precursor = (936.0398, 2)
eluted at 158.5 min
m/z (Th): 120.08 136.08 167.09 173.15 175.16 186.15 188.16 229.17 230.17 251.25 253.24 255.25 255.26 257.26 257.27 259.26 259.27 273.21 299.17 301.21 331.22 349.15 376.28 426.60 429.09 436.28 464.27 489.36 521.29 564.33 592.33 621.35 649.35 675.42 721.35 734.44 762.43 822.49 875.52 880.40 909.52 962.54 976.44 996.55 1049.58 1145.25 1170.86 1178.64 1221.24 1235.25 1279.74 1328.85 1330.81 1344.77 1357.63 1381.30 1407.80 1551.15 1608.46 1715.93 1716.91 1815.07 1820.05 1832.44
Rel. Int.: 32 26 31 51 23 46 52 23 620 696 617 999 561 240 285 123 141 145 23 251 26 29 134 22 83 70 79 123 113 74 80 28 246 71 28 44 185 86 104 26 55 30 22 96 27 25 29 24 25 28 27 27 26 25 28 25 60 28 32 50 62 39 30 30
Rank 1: [TMT6plex]-AYGAGLLSSFGELK[TMT6plex] (prob. 99%)
Modifications: a TMT 6/10/11-plex tag on the N-terminus and a TMT 6/10/11-plex tag on K14; Formula: C81[13C]8H141N17[15N]2O24; Theoretical neutral mass: 1870.0606 Da; Mass error: +2.4 ppm; Backbone bonds with an ion: 12 of 13; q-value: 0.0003; Neutral mass: 1870.065 Da; Order not fixed by the main ion series: G11-E12
Explained peaks: 376.28: y(1); 489.36: y(2); 675.42: y(4); 822.49: y(5); 909.52: y(6); 996.55: y(7); 1279.74: y(10); 1407.80: y(12); 301.21: b(1); 464.27: b(2); 521.29: b(3); 592.33: b(4); 649.35: b(5); 762.43: b(6); 875.52: b(7); 962.54: b(8); 1049.58: b(9); 1178.64: b(10)-H2O; 273.21: a(1); 436.28: a(2); 564.33: a(4); 621.35: a(5); 734.44: a(6); 299.17: internal-GAGL; 349.15: internal-YGAG; 120.08: Imm-F; 136.08: Imm-Y; 230.17: intact tag

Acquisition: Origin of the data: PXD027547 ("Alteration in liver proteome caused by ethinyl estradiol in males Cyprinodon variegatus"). The sample originates from Cyprinodon variegatus. Experimental condition: run type: fraction series; material: liver; sex: male; TMT mix: 5 ethinyl estradiol 100 ng/L pools and 5 solvent control (DMSO) pools; time: 7 days exposure. Protease used: trypsin. Recorded on LTQ Orbitrap Elite.